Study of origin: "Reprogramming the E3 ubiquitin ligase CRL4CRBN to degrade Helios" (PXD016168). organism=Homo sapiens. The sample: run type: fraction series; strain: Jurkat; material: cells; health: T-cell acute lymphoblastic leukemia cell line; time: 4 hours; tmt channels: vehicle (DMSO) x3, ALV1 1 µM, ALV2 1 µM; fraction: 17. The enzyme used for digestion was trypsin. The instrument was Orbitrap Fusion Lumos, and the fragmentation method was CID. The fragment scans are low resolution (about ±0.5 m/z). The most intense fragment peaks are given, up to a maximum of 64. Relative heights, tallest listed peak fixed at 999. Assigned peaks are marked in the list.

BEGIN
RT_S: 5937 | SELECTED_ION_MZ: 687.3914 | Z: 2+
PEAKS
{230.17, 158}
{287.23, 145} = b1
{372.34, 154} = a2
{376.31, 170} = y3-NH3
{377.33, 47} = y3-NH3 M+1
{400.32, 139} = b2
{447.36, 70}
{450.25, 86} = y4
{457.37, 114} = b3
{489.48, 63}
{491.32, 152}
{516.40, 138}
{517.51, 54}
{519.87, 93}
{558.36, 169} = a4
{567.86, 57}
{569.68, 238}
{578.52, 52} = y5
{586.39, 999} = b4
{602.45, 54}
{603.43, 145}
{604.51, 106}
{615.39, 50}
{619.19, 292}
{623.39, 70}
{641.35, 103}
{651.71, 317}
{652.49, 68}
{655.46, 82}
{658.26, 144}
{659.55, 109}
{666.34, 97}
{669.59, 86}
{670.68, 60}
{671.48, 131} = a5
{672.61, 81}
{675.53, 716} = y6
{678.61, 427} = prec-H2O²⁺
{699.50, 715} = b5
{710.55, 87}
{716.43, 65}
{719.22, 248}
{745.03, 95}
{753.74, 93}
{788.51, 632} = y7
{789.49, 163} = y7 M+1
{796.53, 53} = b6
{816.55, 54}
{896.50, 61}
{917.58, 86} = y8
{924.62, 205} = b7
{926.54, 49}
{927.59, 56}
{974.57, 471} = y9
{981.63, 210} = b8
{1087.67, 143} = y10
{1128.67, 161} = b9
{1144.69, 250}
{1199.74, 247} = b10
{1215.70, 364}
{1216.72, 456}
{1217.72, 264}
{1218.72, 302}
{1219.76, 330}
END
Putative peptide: [+229.1629]-GLGELPQGFAR
Confidence: 0.99
Alternative assignments: none in contention
PTMs: a TMT 6/10/11-plex tag on the N-terminus
Monoisotopic mass: 1372.7666 Da
Precursor error: +1.2 ppm
Backbone bonds with an ion: 10 of 10
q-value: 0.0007
Precursor neutral mass: 1372.768 Da
Cleavage: one end was not made by the enzyme